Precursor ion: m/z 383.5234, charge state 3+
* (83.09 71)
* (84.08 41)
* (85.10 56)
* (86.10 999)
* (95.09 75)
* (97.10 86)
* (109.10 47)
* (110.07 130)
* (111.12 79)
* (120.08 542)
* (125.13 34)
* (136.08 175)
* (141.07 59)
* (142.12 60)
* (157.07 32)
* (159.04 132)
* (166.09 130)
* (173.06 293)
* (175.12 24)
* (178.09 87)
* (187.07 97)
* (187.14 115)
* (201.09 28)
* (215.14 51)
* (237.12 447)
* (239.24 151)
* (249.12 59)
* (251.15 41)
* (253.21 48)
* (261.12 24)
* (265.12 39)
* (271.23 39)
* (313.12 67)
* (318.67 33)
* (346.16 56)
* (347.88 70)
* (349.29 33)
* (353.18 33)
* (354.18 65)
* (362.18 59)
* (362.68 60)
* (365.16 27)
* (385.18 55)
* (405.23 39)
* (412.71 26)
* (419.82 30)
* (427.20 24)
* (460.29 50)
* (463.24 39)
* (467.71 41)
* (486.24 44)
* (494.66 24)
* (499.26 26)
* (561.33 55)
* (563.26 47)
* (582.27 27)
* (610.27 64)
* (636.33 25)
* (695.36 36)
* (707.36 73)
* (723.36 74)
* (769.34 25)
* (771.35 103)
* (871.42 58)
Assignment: LTYAHHIM(+15.99)F
Probability correct: 70%
Marked peaks: 86.10 [imm(L/I)], 120.08 [imm(F)], 237.12 [internal TY-CO], 136.08 [imm(Y)], 110.07 [imm(H)], 166.09 [y1], 187.14 [a2], 771.35 [y6], 723.36 [b6], 707.36 [y6-CH4SO], 313.12 [y2], 249.12 [y2-CH4SO], 362.18 [b6++], 346.16 [internal AHH], 215.14 [b2], 563.26 [y4], 467.71 [y7++], 251.15 [internal HI], 265.12 [internal TY], 695.36 [a6], 353.18 [b6-H2O++], 499.26 [y4-CH4SO], 261.12 [internal IM(+15.99)]

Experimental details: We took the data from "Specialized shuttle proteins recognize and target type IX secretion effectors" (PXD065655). Sampled organism(s): Flavobacterium johnsoniae. The sample: strain: CJ1827 (streptomycin-resistant derivative of ATCC 17061); material: cell lysate; medium: Casitone Yeast Extract (CYE); extract: anti-GFP co-immunoprecipitation after DSSO cross-linking. Digest: trypsin. The instrument used was Q Exactive Plus. Processing: isotope clusters collapsed and converted to charge 1; other peaks left as measured.